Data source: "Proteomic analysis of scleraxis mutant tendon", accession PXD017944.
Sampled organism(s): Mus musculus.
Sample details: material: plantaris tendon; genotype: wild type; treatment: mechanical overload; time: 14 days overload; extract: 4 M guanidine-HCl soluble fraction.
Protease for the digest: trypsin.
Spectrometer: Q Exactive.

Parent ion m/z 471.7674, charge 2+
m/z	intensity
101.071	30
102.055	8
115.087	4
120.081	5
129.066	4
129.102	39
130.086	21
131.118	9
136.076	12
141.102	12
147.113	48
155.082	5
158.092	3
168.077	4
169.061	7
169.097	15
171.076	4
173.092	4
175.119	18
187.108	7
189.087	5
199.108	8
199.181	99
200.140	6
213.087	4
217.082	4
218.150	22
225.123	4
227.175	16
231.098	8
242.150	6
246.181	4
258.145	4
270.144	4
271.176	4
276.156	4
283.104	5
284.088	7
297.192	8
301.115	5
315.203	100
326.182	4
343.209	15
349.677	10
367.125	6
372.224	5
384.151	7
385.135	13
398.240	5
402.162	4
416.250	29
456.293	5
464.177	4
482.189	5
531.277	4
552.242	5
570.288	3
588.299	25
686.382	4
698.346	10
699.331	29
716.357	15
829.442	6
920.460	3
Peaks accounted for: 101.071 [immonium Q], 129.102 [y1-H2O], 130.086 [y1-NH3], 141.102 [int PA-CO], 147.113 [y1], 169.097 [int PA], 189.087 [int DT-CO], 199.108 [int TP], 199.181 [a2], 200.140 [y2-H2O], 217.082 [int DT], 218.150 [y2], 227.175 [b2], 242.150 [int LQ], 270.144 [int TPA], 297.192 [y3-H2O], 301.115 [int QGD], 315.203 [y3], 349.677 [y7-H2O++], 398.240 [y4-H2O], 402.162 [int QGDT], 416.250 [y4], 531.277 [y5], 570.288 [y6-H2O], 588.299 [y6], 698.346 [y7-H2O], 699.331 [y7-NH3], 716.357 [y7], 829.442 [y8]
Possible identities:
1) LLQGDTPAK: 0.99
PTMs: none
Formula: C41H71N11O14
Calculated mass: 941.5182 Da
Error: +2.2 ppm